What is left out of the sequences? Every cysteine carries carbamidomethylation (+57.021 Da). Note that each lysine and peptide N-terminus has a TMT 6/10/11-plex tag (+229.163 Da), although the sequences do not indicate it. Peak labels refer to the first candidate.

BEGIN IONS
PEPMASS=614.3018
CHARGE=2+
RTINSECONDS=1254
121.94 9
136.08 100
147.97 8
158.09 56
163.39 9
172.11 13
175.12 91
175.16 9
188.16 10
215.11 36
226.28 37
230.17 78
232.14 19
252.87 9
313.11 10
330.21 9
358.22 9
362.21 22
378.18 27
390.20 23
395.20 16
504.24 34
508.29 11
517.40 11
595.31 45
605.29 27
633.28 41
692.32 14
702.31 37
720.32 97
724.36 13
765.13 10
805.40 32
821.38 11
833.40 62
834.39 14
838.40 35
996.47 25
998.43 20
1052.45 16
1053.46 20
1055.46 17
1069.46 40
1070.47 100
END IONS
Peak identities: [(175.12, "y1 +R"), (232.14, "y2 +G"), (395.20, "y3 +Y"), (508.29, "y4 +L"), (595.31, "y5 +S"), (724.36, "y6 +E"), (838.40, "y7 +N"), (390.20, "b1 +C"), (504.24, "b2 +N"), (633.28, "b3 +E"), (720.32, "b4 +S"), (833.40, "b5 +L"), (996.47, "b6 +Y"), (158.09, "y1-NH3"), (215.11, "y2-NH3"), (378.18, "y3-NH3"), (821.38, "y7-NH3"), (702.31, "b4-H2O"), (362.21, "a1"), (692.32, "a4"), (136.08, "Y immonium"), (230.17, "cleaved tag")]
First choice: CNESLYGR, almost certain
Formula: C48[13C]4H83N14[15N]O17S | Source protein: Four and a half LIM domains protein 3 (FHL3, Q13643) | Protein positions: 10-17 | Species: Homo sapiens | Neutral mass: 1226.589 Da | Order taken from the database: none

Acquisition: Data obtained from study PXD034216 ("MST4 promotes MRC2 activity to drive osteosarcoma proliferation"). The sample was obtained from Homo sapiens. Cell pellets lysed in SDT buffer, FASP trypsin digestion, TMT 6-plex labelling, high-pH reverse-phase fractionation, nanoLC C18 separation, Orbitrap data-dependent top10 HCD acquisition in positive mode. Protease for the digest: trypsin. Measured on Orbitrap Fusion (HCD).